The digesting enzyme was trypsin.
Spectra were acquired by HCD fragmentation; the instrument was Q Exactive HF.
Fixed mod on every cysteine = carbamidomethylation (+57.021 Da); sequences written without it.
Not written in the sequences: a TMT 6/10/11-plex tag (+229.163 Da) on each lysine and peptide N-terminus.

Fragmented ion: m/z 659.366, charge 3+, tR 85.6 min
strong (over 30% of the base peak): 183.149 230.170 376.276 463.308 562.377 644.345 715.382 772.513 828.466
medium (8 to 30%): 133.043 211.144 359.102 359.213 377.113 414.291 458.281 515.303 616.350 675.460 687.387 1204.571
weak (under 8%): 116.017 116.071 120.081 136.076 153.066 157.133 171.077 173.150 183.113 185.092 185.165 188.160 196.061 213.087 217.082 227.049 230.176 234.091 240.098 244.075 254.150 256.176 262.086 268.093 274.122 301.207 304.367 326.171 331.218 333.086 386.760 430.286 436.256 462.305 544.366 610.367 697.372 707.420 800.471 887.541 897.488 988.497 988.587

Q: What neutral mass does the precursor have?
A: 1975.076 Da, obtained as 3 × (m/z − 1.00728).

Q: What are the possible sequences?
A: EVGEAICTDPLVSK (prob. 99%)

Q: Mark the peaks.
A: 133.043: immonium C(cam); 183.149: int(PL-CO); 185.092: int(DP-CO); 211.144: int(PL); 213.087: int(DP); 217.082: int(TD); 230.170: cleaved tag; 234.091: int(CT-CO); 244.075: int(CT-H2O); 262.086: int(CT); 274.122: int(IC); 326.171: int(DPL); 331.218: a1; 359.102: int(CTD-H2O); 359.213: b1; 376.276: y1; 377.113: int(CTD); 386.760: y5(2+); 430.286: a2; 458.281: b2; 463.308: y2; 515.303: b3; 544.366: y3-H2O; 562.377: y3; 616.350: a4; 644.345: b4; 675.460: y4; 687.387: a5; 697.372: b5-H2O; 715.382: b5; 772.513: y5; 800.471: a6; 828.466: b6; 887.541: y6; 988.497: b7; 988.587: y7; 1204.571: b9

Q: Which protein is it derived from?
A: Succinate-semialdehyde dehydrogenase, mitochondrial (ALDH5A1, P51649), residues 266 to 279.

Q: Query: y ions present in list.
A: y1, y2, y3, y4, y5, y6 and y7.

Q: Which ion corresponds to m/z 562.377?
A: The m/z 562.377 peak is y3, meaning the last 3 residues (VSK), charge 1+.

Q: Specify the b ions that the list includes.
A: b1, b2, b3, b4, b5, b6, b7 and b9.